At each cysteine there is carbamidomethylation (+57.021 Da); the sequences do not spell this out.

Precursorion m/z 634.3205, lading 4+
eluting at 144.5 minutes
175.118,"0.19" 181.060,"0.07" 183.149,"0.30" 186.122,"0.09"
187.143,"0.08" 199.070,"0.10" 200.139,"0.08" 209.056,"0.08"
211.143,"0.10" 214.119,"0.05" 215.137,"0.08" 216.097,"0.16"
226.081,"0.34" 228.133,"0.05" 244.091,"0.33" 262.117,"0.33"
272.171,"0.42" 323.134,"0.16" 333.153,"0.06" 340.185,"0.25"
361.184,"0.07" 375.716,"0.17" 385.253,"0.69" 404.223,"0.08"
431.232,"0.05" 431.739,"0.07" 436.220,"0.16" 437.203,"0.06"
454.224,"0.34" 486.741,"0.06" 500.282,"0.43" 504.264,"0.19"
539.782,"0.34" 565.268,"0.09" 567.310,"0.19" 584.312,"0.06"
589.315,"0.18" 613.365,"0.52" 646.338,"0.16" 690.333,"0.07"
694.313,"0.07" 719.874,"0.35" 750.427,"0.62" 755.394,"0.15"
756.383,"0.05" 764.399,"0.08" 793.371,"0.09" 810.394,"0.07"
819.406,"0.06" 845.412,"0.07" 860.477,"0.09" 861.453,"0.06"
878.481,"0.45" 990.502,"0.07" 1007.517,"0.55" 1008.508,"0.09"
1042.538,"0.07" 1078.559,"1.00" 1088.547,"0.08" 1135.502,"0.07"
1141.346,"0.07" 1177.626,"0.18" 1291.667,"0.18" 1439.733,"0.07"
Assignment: ENPLENLNTAFNVAEQHLDIPR
Confidence in the match: high
Alternatives: none
Mods: none; Precursor error: -1.3 ppm; Bonds covered: 16 of 21; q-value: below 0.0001; Organism: Mytilus edulis; Residues whose order the peaks leave open: E1-N2, P3-L4, E5-L7, N8-T9
Matched peaks:
| m/z | ion |
|---|---|
| 175.12 | y1 |
| 183.15 | int PL-CO |
| 186.12 | int NV-CO |
| 200.14 | int NL-CO |
| 211.14 | int PL |
| 214.12 | int NV |
| 216.10 | a2 |
| 226.08 | b2-H2O |
| 228.13 | int NL |
| 244.09 | b2 |
| 262.12 | int FN |
| 272.17 | y2 |
| 323.13 | b3-H2O |
| 333.15 | int AFN |
| 340.19 | int PLE |
| 361.18 | int FNV |
| 375.72 | y6++ |
| 385.25 | y3 |
| 431.23 | y11+++ |
| 436.22 | b4-H2O |
| 437.20 | b4-NH3 |
| 454.22 | b4 |
| 500.28 | y4 |
| 504.26 | y8++ |
| 539.78 | y9++ |
| 565.27 | b5-H2O |
| 567.31 | int PLENL |
| 589.32 | y10++ |
| 613.37 | y5 |
| 646.34 | y11++ |
| 719.87 | y12++ |
| 750.43 | y6 |
| 755.39 | y13++ |
| 764.40 | y20+++ |
| 793.37 | b7-NH3 |
| 810.39 | b7 |
| 860.48 | y7-H2O |
| 861.45 | y7-NH3 |
| 878.48 | y7 |
| 990.50 | y8-NH3 |
| 1007.52 | y8 |
| 1078.56 | y9 |
| 1088.55 | y19-H2O++ |
| 1177.63 | y10 |
| 1291.67 | y11 |

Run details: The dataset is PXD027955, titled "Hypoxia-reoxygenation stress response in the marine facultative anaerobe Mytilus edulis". The sample was taken from Mytilus edulis. Digestive gland mitochondria; Pro-Q Diamond phosphoprotein enrichment; short SDS-PAGE, in-gel reduction, alkylation, trypsin digestion, StageTip cleanup; nano-LC reversed phase ESI-MS/MS on Q Exactive Plus, label-free. Experimental condition: material: digestive gland mitochondria; extract: phosphoprotein enrichment; treatment: hypoxia-reoxygenation (10 min anoxia, 15 min reoxygenation). Digestion: trypsin.